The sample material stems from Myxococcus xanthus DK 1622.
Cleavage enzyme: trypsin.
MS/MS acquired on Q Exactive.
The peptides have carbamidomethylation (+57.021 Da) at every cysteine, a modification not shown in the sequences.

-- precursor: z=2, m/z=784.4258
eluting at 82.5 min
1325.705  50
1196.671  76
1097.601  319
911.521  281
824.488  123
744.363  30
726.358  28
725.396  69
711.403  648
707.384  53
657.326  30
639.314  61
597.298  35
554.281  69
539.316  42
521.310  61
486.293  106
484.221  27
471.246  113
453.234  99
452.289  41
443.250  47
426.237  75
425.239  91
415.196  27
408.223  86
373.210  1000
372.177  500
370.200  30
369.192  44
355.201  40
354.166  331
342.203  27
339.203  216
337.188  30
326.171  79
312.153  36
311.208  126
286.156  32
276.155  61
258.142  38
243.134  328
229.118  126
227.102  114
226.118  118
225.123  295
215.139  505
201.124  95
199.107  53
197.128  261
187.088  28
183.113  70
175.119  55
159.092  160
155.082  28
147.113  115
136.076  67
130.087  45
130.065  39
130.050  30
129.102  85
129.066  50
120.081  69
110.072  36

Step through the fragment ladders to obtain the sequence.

The precursor, m/z 784.4258 with charge state 2+, has neutral mass 1566.837 Da.

With water plus a proton (19.018) as the starting point, the y ladder from the C-terminus reads:
y1 147.113: +128.095 = K
y2 276.155: +129.042 = E
y3 373.210: +97.055 = P
y4 486.293: +113.083 = L/I
y ion 711.403: +225.110 = a gap that fits P + Q (order open)
y ion 824.488: +113.085 = L/I
y ion 911.521: +87.033 = S
y ion 1097.601: +186.080 = W
y ion 1196.671: +99.070 = V
y ion 1325.705: +129.034 = E
Final y -> MH+: 242.14 = a gap that fits E + L/I, or K + N (order open)

b series read N-terminus first; origin at a proton (1.007):
b2 243.134: +242.127 = a gap that fits E + L/I, or K + N (order open)
b3 372.177: +129.043 = E
b4 471.246: +99.069 = V
b5 657.326: +186.080 = W
b6 744.363: +87.037 = S

The steps fix <242.127>EVWSL<225.110>LPEK, where a mass stands for residues that they leave open. L is written for L/I.

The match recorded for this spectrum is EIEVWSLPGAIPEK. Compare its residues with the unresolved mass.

242.127: EI, 242.127 by calculation
225.110: PGA, 225.111 by calculation
Peptide mass: 1566.829 Da (calculated).

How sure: 99%
Peak identities: 129.066 internal-GA | 129.102 y1-H2O | 130.087 y1-NH3 | 147.113 y1 | 155.082 internal-PG | 159.092 imm(W) | 183.113 internal-SL-H2O | 199.107 internal-PE-CO | 201.124 internal-SL | 215.139 a2 | 225.123 b2-H2O | 226.118 internal-PGA | 227.102 internal-PE | 229.118 internal-EV | 243.134 b2 | 258.142 y2-H2O | 276.155 y2 | 286.156 internal-VW | 339.203 internal-LPGA | 342.203 internal-IEV | 354.166 b3-H2O | 355.201 y3-H2O | 372.177 b3 | 373.210 y3 | 415.196 internal-EVW | 443.250 a4 | 453.234 b4-H2O | 471.246 b4 | 486.293 y4 | 539.316 y5-H2O | 639.314 b5-H2O | 657.326 b5 | 711.403 y7 | 744.363 b6 | 824.488 y8 | 911.521 y9 | 1097.601 y10 | 1196.671 y11 | 1325.705 y12